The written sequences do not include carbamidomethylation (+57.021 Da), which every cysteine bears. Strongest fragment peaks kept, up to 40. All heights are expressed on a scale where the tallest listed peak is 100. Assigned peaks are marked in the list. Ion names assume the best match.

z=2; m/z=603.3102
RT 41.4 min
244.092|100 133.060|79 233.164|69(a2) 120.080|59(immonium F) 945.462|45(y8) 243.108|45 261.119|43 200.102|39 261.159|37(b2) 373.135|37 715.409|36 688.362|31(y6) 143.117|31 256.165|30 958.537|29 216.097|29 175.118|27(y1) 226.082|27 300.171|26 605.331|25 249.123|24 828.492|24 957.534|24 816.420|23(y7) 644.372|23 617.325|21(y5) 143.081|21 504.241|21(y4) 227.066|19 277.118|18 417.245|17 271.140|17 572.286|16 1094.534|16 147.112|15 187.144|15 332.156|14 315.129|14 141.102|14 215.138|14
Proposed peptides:
- LFEQALEEAR | 99%
Chemical formula: C53H84N14O18; Calculated mass: 1204.6088 Da; Precursor error: -2.4 ppm; Explained intensity: 28%; Backbone bonds with an ion: 6 of 9; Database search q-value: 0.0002

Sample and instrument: The digestion used trypsin. Spectra from Orbitrap Fusion, fragmentation method HCD.